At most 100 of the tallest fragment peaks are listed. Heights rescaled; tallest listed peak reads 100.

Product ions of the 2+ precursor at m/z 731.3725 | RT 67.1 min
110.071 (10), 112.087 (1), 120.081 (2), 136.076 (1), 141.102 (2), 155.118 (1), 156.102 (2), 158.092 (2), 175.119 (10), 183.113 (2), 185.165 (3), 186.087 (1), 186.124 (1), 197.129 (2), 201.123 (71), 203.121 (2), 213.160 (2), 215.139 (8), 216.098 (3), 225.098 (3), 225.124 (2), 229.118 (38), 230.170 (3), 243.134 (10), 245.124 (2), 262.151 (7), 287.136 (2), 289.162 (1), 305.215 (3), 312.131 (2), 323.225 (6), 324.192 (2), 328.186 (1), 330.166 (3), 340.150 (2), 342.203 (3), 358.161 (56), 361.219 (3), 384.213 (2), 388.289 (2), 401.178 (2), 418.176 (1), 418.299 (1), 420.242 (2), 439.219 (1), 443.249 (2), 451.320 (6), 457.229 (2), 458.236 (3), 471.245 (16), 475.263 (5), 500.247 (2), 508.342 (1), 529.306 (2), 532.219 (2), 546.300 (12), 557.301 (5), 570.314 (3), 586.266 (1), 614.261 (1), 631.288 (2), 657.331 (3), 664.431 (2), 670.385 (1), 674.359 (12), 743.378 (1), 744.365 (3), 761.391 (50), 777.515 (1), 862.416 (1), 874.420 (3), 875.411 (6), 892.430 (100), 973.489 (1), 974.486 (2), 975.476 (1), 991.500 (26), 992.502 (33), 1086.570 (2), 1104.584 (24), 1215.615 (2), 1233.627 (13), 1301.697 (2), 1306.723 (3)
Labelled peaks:
y8	892.430
a2	201.123
b3	358.161
b2	229.118
y9	991.500
y10	1104.584
b4	471.245
y11	1233.627
y5	546.300
y6	674.359
y1	175.119
int IE	243.134
int IE-CO	215.139
y2	262.151
y8-NH3	875.411
y4	475.263
y4-NH3	458.236
a3	330.166
y3	361.219
int LV-CO	185.165
y6-NH3	657.331
y8-H2O	874.420
int ELV	342.203
b5	570.314
y11-H2O	1215.615
y2-NH3	245.124
b3-H2O	340.150
int IE-H2O	225.124
int ELV-H2O	324.192
y1-NH3	158.092
int LV	213.160
a4	443.249
y10-H2O	1086.570
int M(ox)AQA	418.176
y9-H2O	973.489
immonium R-NH3	112.087
int AN	186.087
Top hit: DIELVM(ox)AQANVSR (99%)
Theoretical neutral mass: 1460.7293 Da
Error: +0.8 ppm
Cleavages seen: 10 of 12
Residues whose order the peaks leave open: D1-I2, M6-A7

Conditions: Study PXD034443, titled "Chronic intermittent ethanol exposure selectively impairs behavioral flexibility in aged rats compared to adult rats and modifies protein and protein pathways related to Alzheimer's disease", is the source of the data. Species sampled: Rattus norvegicus. Sample details: material: hippocampus; time: young adult (8 weeks old at start); tmt mix: ethanol gavage and water gavage rats; fraction: 12. The digesting enzyme was trypsin. Acquisition instrument: Q Exactive HF.